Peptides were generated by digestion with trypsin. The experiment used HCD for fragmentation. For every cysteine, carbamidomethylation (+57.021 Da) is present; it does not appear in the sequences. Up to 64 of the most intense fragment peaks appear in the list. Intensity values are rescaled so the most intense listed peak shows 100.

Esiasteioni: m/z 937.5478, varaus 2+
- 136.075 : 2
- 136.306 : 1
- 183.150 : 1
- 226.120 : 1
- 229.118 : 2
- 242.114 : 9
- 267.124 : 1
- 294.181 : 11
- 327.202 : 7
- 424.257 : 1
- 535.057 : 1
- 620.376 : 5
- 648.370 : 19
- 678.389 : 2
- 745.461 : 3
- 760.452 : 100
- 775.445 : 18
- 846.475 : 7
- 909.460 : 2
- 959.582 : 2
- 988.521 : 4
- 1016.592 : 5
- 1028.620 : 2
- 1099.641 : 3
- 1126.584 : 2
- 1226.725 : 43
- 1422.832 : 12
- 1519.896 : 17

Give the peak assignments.
y6 = 678.389, y7 +P = 775.445, y8 +A = 846.475, y9 +I = 959.582, y10 +G = 1016.592, y12 +PL = 1226.725, y14 +PV = 1422.832, y15 +P = 1519.896, y15++ = 760.452, b3 +SGP = 242.114, b7 = 648.370, b11 = 1028.620, b12 +A = 1099.641, a7 = 620.376, int. PPV = 294.181

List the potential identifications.
1) SGPLPPVPLGIAPPPPTPR[+14.0157] (prob. 0.99)